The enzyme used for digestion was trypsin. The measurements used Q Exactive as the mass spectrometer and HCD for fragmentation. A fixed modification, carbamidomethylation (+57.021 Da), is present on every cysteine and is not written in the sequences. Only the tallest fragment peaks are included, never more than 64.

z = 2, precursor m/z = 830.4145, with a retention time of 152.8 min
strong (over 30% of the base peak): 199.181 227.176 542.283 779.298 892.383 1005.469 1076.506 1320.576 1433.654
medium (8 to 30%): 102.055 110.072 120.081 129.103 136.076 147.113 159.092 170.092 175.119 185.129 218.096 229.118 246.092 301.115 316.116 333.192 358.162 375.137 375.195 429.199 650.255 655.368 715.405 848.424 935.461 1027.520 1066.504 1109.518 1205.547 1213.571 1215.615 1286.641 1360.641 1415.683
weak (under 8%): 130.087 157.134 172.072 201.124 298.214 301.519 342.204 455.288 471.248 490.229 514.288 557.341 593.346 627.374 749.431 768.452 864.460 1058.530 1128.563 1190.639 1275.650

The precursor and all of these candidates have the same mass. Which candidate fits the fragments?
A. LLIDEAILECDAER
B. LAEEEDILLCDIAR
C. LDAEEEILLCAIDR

(A)
Number of matched b and y ions: 15 for A, 2 for B and 3 for C.

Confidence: 0.99
Fragment matches: 175.119 (y1), 375.195 (y3), 490.229 (y4), 650.255 (y5), 779.298 (y6), 892.383 (y7), 1005.469 (y8), 1076.506 (y9), 1205.547 (y10), 1320.576 (y11), 1433.654 (y12), 227.176 (b2), 455.288 (b4), 655.368 (b6), 768.452 (b7), 199.181 (a2), 627.374 (a6), 157.134 (int AI-CO), 185.129 (int AI), 201.124 (int ID-CO), 229.118 (int ID), 298.214 (int AIL), 316.116 (int DEA), 342.204 (int LID), 358.162 (int IDE), 429.199 (int IDEA), 471.248 (int LIDE), 102.055 (imm(E))
Likely co-fragmented peptide: NGEFFMSPNDFVTR [z=2] - 172.072 (b2), 301.115 (b3), 848.424 (y7), 935.461 (y8), 1066.504 (y9), 1213.571 (y10), 1360.641 (y11)